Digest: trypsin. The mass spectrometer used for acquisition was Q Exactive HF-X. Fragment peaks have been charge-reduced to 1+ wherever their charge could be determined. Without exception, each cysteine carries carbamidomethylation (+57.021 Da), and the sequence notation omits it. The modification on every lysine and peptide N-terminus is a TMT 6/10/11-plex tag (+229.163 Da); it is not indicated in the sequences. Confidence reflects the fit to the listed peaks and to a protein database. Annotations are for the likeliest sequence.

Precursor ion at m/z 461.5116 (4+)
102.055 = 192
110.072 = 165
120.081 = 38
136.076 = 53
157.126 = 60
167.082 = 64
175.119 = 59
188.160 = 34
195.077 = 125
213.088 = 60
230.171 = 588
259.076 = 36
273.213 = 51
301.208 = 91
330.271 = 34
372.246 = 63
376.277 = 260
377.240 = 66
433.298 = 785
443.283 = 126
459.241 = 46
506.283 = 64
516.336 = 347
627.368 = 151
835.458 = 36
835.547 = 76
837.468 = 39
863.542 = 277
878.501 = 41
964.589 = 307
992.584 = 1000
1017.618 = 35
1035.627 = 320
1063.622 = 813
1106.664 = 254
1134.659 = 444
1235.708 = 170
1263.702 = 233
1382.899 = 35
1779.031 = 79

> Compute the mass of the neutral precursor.
That works out to 1842.017 Da: (m/z − 1.00728) × 4.

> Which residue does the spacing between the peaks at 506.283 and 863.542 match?
The spacing of 357.259 matches lysine (K) with a TMT 6/10/11-plex tag, whose residue mass is 357.258.

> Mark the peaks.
{"376.28": "y1+ +K", "433.30": "y2+ +G", "377.24": "b1+ +F", "506.28": "b2+ +E", "863.54": "b3+ +K", "992.58": "b4+ +E", "1063.62": "b5+ +A", "1134.66": "b6+ +A", "1263.70": "b7+ +E", "516.34": "y3-CH4SO+", "835.55": "a3+", "964.59": "a4+", "1035.63": "a5+", "1106.66": "a6+", "1235.71": "a7+", "102.06": "E immonium", "120.08": "F immonium", "230.17": "cleaved tag"}

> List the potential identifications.
  FEKEAAEM[+15.9949]GK (confidence 0.99)

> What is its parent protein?
Elongation factor 1-alpha 1 (EEF1A1, P68104), residues 42 to 51; number of other genes with the same peptide: 2.

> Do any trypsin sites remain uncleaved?
Number missed: 1, directly after K3.